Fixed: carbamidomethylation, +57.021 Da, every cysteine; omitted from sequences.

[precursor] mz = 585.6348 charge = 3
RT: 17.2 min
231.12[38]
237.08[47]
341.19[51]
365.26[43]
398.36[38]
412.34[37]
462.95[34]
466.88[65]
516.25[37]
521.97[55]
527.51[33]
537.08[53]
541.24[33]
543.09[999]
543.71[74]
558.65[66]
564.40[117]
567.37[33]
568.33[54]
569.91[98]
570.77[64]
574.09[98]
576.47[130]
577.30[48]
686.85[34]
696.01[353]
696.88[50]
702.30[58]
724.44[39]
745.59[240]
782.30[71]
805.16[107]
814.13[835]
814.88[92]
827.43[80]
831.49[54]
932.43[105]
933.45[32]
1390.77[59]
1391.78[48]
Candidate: KHVPVYVTEDM[Oxidation]VGHK
How sure: 0.99
Elemental formula: C78H123N21O23S | Error: +0.2 ppm | Bonds covered: 8 of 14 | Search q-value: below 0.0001 | Protein match: Small ribosomal subunit protein uS19 (rpsS, A6QJ88) | Taxon: Staphylococcus aureus | Observed mass: 1753.883 Da | Stretches of unproven order: P4-Y6, D10-V12, G13-K15
Peak assignments: 543.09 y14^3, 814.13 y14^2, 696.01 y12^2, 745.59 y13^2, 805.16 b14^2 or y14-H2O^2, 932.43 y8, 466.88 y8^2, 1390.77 y12, 702.30 y6, 831.49 y7, 341.19 y3, 1391.78 y12 iso1, 365.26 b3, 724.44 b6, 516.25 y9^2, 412.34 b7^2, 462.95 b8^2, 686.85 y12-H2O^2, 527.51 b9^2, 933.45 y8 iso1

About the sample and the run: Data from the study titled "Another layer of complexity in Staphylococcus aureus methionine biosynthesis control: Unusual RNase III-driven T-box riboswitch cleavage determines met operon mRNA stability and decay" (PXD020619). Organism of origin: Staphylococcus aureus subsp. aureus str. Newman. The protein sample was treated with trypsin for digestion. The spectra were recorded with CID fragmentation. Fragment tolerance: 0.5 m/z.